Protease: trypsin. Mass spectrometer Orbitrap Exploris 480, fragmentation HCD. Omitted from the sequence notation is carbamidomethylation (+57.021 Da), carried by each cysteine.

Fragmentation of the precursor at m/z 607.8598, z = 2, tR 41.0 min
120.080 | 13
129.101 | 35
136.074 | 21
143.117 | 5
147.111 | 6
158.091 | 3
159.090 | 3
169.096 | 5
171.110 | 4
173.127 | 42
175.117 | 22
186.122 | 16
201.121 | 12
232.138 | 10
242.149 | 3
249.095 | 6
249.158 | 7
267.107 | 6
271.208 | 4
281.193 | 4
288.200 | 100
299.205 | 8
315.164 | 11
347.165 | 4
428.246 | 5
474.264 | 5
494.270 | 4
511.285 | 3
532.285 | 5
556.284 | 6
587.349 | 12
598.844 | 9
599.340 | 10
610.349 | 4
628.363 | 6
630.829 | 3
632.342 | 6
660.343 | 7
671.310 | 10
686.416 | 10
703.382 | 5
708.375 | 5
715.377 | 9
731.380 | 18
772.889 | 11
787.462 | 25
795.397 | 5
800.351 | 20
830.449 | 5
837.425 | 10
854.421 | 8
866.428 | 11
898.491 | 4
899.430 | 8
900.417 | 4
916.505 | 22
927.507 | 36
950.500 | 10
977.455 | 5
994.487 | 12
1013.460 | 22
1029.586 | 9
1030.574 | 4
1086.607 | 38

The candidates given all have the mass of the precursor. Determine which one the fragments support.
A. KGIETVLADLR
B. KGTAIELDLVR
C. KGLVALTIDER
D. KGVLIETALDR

A, i.e. KGIETVLADLR. Count of matched b and y ions: 14 for A, 4 for B, 6 for C and 5 for D.

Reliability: very high, 99%
Annotation:
- 143.117: int(GI-CO)
- 158.091: y1-NH3
- 169.096: b2-NH3
- 171.110: int(GI)
- 175.117: y1
- 186.122: b2
- 271.208: a3
- 281.193: b3-H2O
- 288.200: y2
- 299.205: b3
- 428.246: b4
- 474.264: y4
- 511.285: b5-H2O
- 587.349: y5
- 598.844: precursor-H2O^2
- 599.340: precursor-NH3^2
- 610.349: b6-H2O
- 628.363: b6
- 686.416: y6
- 787.462: y7
- 898.491: y8-H2O
- 916.505: y8
- 927.507: b9
- 1029.586: y9
- 1086.607: y10
Probably co-isolated: SINVEDYFAR, 2+, precursor 607.30. Ions: b2 201.121, b3 315.164, y4 556.284, y5 671.310, y6 800.351, y8 1013.460